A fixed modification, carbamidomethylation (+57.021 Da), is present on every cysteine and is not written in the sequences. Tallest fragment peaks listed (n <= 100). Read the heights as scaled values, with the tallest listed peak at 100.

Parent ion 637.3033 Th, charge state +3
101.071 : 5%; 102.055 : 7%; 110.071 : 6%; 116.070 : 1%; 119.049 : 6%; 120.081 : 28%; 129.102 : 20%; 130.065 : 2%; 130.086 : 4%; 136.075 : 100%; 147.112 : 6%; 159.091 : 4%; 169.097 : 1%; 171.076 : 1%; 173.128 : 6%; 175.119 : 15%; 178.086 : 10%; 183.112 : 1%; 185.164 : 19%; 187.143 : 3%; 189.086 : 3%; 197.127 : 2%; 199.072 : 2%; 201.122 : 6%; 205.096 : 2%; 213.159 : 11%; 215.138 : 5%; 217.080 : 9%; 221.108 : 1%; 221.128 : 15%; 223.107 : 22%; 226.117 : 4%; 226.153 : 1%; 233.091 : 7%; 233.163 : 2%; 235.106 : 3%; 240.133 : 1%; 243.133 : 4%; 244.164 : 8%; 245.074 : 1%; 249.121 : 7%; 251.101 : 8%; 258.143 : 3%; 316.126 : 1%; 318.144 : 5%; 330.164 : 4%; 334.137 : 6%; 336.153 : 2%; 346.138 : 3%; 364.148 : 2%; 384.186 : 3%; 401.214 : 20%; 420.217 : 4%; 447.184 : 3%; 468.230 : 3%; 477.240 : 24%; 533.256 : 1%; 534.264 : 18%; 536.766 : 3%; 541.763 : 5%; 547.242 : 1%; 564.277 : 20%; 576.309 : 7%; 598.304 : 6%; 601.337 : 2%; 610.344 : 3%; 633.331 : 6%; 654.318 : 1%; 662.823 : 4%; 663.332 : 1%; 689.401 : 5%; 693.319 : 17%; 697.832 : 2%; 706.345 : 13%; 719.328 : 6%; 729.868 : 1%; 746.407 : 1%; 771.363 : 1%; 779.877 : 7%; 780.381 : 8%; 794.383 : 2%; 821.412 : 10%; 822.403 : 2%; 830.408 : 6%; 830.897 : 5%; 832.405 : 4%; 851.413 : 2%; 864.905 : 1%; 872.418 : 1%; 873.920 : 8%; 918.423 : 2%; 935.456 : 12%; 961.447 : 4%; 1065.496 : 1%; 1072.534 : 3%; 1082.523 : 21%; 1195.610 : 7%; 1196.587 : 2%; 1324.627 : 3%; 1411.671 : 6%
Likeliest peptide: YSTFSEIFNKEYPER
Assignment confidence: very strong
Modified residues: none; Calculated mass: 1908.8894 Da; Backbone bonds with an ion: 13 of 14; Source protein: Transketolase-like protein 1 (TKTL1, P51854); Protein's organism: Homo sapiens
Peak labels: y1 +R at 175.119, y3 +PE at 401.214, y4 +Y at 564.277, y5 +E at 693.319, y6 +K at 821.412, y7 +N at 935.456, y7^2+ at 468.230, y8 +F at 1082.523, y8^2+ at 541.763, y9 +I at 1195.610, y9^2+ at 598.304, y10^2+ +E at 662.823, y11 +S at 1411.671, y11^2+ at 706.345, y12^2+ +F at 779.877, y13^2+ +T at 830.408, y14^2+ +S at 873.920, b2 +YS at 251.101, y3-17 at 384.186, y4-17 at 547.242, y7-17 at 918.423, y8-17 at 1065.496, y8-17^2+ at 533.256, y10-17^2+ at 654.318, y11-17^2+ at 697.832, y12-17^2+ at 771.363, y14-18^2+ at 864.905, b2-18 at 233.091, b3-18 at 334.137, a2 at 223.107, internal ST-18 at 171.076, internal ST at 189.086, internal SE-18 at 199.072, internal EI-28 at 215.138, internal SE at 217.080, internal TF-28 at 221.128, internal FS at 235.106, internal KE-18 at 240.133, internal EI at 243.133, internal TF at 249.121, internal KE at 258.143, internal STF-18 at 318.144, internal SEI at 330.164, internal STF at 336.153, internal FSE-18 at 346.138, internal FSE at 364.148, E immonium at 102.055, F immonium at 120.081, Y immonium at 136.075, y12^2+ 13C at 780.381

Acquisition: The sample was obtained from Homo sapiens. Sample conditions: material: ejaculated spermatozoa. Cleaved with trypsin. Spectra were acquired by HCD fragmentation.